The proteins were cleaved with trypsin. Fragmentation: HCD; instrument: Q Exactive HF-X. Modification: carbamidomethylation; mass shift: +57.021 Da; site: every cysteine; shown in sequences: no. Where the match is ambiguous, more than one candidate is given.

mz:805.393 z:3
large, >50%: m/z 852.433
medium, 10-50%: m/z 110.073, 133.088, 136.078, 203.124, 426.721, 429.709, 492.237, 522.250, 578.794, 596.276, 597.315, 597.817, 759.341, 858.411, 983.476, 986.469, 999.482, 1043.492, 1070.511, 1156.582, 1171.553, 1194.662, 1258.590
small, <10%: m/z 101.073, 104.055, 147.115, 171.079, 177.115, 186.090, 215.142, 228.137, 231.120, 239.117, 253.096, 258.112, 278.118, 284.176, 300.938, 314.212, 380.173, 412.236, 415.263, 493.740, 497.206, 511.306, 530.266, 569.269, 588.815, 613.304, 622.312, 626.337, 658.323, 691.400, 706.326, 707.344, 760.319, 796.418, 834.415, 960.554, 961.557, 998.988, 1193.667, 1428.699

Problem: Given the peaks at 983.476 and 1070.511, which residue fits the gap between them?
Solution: The interval measures 87.035 and matches serine (S), residue mass 87.032.

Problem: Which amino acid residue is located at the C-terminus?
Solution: Lysine, symbol K.

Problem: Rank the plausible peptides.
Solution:
1. HTEEVYVQGLSTSMPEDVQHK, probability 99%

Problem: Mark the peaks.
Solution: 852.433 (y7), 1043.492 (b9), 522.250 (b9^2), 759.341 (b6), 858.411 (b7), 426.721 (y7^2), 1258.590 (y11), 1070.511 (y9), 596.276 (b5), 983.476 (y8), 1171.553 (y10), 986.469 (b8), 429.709 (b7^2), 578.794 (b10^2), 110.073 (imm. H), 1156.582 (b10), 136.078 (imm. Y), 492.237 (y8^2), 284.176 (y2), 622.312 (b11^2), 1428.699 (y13), 104.055 (imm. M), 511.306 (y4), 239.117 (b2), 101.073 (imm. Q), 707.344 (b13-H2O^2), 186.090 (internal QG), 493.740 (b8^2), 228.137 (internal VQ), 412.236 (y3), 380.173 (b6^2), 706.326 (internal PEDVQH), 834.415 (y7-H2O), 626.337 (y5), 147.115 (y1), 613.304 (b11-H2O^2), 497.206 (b4), 569.269 (internal PEDVQ)

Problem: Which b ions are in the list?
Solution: b2, b4, b5, b6, b7, b8, b9, b10 and b11.

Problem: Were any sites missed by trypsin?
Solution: No site was missed.

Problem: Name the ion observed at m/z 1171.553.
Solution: Assignment for m/z 1171.553: y10, i.e. the last 10 residues (TSMPEDVQHK), charge 1+.

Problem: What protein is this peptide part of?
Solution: tRNA uridine 5-carboxymethylaminomethyl modification enzyme MnmG (trmF, A0A1D2KGJ1, Brochothrix thermosphacta), residues 304 to 324.